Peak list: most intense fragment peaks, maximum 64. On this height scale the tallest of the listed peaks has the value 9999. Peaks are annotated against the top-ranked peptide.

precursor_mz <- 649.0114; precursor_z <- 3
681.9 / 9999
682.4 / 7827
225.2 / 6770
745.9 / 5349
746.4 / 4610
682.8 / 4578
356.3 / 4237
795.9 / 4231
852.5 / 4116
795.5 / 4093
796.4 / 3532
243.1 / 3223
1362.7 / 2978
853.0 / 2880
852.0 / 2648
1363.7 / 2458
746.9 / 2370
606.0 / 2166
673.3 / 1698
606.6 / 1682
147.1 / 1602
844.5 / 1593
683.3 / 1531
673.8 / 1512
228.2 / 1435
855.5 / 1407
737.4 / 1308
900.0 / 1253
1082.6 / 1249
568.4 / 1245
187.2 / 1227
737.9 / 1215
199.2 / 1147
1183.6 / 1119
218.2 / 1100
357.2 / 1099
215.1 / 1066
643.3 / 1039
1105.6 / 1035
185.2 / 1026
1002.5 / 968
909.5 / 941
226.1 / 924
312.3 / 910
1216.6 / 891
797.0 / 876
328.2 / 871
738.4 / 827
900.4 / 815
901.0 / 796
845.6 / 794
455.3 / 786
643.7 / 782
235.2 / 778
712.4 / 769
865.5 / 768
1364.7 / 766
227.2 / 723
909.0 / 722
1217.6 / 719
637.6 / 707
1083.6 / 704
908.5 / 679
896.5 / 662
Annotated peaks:
147.1,y1
215.1,a2
218.2,y2
225.2,b2-H2O
228.2,b4(2+)
243.1,b2
328.2,a3
356.3,b3
357.2,b3+i
455.3,b4
568.4,y14(3+)
606.0,y15(3+)
643.3,precursor-H2O(3+)
681.9,y11(2+)
745.9,y12(2+)
795.5,y13(2+)
844.5,y7
845.6,y7+i
852.0,y14(2+)
855.5,b14-H2O(2+)
900.0,b15(2+)
909.0,y15(2+)
1105.6,y9
1362.7,y11
1363.7,y11+i
Peptide matches: {"(ac)-SLLVKPC(cam)NFC(cam)NRPVAK": 0.99}
Precursor mass error: +2.6 ppm
Share of listed intensity explained: 48%
Bond coverage: 9 of 15
Species: Nitrosopumilus maritimus
Residues the ladder does not order: P6-C7, N8-F9, C10-V14

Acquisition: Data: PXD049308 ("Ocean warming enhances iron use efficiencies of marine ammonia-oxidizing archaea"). Source species: Nitrosopumilus maritimus SCM1. Conditions of this sample: strain: SCM1; material: whole cells; medium: trace metal clean medium with 1 mM ammonia. Protein digestion was performed with trypsin. Instrument for these spectra: Orbitrap Fusion. Fragment tolerance: 0.5 m/z.